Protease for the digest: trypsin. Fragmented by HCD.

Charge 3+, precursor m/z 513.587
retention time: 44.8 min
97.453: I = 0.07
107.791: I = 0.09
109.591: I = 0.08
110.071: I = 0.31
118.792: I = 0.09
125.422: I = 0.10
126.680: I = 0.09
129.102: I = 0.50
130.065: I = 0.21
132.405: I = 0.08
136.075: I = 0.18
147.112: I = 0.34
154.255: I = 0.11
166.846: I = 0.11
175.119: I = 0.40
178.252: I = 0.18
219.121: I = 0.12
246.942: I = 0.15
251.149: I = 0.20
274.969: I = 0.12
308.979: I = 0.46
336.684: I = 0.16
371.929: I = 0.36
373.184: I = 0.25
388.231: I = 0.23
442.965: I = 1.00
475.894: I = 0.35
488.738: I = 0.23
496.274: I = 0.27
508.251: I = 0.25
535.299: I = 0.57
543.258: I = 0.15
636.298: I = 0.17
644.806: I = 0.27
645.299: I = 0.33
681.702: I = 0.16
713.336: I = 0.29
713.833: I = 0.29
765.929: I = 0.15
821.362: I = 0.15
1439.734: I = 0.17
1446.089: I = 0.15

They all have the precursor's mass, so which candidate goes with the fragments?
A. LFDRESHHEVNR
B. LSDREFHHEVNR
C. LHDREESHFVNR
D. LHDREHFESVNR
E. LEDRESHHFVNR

C fits best.

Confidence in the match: very high
What each peak is: y1 (175.119); y3 (388.231); y4 (535.299); y5^2 (336.684); y10^2 (644.806); y11^2 (713.336); y11^3 (475.894); b2 (251.149); y10-17^2 (636.298); H immonium (110.071); y11^2 M+1 (713.833)